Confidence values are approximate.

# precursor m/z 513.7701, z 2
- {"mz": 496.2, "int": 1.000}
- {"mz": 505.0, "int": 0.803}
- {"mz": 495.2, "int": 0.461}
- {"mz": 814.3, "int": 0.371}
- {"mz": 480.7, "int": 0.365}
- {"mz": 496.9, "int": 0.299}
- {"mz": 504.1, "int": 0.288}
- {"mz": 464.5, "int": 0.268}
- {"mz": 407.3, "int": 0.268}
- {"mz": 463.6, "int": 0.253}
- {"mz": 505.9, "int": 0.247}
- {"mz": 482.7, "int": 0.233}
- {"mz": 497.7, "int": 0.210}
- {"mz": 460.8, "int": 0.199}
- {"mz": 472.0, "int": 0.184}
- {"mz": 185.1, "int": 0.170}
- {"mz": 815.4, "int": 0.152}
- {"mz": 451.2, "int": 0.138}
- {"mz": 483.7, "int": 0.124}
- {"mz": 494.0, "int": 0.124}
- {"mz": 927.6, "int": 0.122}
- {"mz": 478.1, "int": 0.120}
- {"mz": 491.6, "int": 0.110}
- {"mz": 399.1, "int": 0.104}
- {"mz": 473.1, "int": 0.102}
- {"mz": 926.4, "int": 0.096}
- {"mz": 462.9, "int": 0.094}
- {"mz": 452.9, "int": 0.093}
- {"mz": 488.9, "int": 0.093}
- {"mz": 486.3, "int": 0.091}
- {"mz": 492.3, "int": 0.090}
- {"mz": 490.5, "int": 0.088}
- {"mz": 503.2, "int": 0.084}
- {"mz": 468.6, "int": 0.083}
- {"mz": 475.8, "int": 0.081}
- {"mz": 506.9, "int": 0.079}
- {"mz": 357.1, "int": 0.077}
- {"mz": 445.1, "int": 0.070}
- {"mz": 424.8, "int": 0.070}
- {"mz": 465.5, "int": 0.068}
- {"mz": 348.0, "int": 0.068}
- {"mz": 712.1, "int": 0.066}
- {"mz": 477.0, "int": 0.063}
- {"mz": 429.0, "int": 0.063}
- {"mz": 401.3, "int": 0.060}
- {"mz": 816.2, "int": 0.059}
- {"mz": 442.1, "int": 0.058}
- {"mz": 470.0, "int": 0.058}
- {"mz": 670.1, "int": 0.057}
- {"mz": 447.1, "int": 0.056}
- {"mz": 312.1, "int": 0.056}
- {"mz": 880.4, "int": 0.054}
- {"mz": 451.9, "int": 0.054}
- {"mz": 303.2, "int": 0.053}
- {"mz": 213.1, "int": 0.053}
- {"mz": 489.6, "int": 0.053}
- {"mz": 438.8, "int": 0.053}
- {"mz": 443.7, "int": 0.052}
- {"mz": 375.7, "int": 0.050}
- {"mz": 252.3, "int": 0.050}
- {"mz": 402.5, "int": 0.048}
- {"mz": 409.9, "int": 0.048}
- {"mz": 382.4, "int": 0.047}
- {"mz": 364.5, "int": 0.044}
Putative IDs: {"VLGSGGHASNK": "highly likely"}
Modified residues: none; Molecular formula: C42H71N15O15; Calculated mass: 1025.5254 Da; Precursor mass error: +0.2 ppm; Matched intensity: 24%; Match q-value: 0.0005; Measured neutral mass: 1025.526 Da; Order not fixed by the main ion series: G3-S4, G5-A8, S9-N10
Fragment matches: a2 185.1, b2 213.1, b3-H2O 252.3, y3 348.0, b4 357.1, y4-H2O 401.3, y10++ 464.5, precursor-H2O++ 505.0, y9 814.3, y9 iso1 815.4, b10 880.4, y10 927.6

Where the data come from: Proteins were cut into peptides with trypsin. Method used for fragmentation: CID. Fragment masses are of low resolution, good to about 0.5 m/z.